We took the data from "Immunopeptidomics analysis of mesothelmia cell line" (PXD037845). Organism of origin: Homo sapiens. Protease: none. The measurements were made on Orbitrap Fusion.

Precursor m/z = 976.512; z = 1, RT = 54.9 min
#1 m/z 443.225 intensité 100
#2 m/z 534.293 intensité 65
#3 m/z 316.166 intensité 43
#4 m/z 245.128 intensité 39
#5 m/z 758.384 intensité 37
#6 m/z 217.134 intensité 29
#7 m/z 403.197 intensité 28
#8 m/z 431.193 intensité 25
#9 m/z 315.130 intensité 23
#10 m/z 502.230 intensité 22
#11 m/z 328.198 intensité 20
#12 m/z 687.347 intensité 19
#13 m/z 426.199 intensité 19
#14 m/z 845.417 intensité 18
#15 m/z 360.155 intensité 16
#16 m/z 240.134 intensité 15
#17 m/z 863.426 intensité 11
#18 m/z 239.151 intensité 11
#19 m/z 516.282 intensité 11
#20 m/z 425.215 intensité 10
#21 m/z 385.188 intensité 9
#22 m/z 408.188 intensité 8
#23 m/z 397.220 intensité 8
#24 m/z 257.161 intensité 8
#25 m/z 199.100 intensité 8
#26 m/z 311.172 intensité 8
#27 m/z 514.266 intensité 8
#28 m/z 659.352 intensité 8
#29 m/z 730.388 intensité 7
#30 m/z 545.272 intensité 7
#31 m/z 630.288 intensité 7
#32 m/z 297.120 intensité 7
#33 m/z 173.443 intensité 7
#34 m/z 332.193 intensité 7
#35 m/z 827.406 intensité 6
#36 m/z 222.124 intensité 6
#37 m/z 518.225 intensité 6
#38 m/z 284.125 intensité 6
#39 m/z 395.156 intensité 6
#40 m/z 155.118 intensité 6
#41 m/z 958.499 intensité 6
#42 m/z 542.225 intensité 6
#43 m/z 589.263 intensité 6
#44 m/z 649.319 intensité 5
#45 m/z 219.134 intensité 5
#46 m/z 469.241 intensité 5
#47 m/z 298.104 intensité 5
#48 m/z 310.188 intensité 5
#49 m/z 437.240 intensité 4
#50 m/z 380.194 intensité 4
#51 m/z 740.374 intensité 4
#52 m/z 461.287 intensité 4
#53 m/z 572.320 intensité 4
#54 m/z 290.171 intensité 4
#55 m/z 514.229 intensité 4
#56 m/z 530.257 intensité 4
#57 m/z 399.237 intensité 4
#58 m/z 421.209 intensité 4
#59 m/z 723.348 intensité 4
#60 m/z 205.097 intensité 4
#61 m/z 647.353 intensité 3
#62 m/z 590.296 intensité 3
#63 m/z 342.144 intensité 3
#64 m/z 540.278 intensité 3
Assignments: 217.134 -> int PF-CO; 219.134 -> y2; 245.128 -> int PF; 257.161 -> b2; 284.125 -> int ADP; 290.171 -> y3; 315.130 -> int QAD; 316.166 -> int PFA; 328.198 -> b3; 360.155 -> int DPF; 403.197 -> int PFAS; 425.215 -> b4-H2O; 426.199 -> b4-NH3; 431.193 -> int ADPF; 437.240 -> y4; 443.225 -> b4; 516.282 -> y5-H2O; 534.293 -> y5; 540.278 -> b5; 649.319 -> y6; 659.352 -> a6; 687.347 -> b6; 730.388 -> a7; 740.374 -> b7-H2O; 758.384 -> b7; 827.406 -> b8-H2O; 845.417 -> b8; 958.499 -> p-H2O
Leading candidate: KQADPFASL (confidence 99%)
Elemental formula: C44H69N11O14 | Protein: Hippocampus abundant transcript-like protein 1 (MFSD14B, Q5SR56) | Order not shown by the fragments: K1-Q2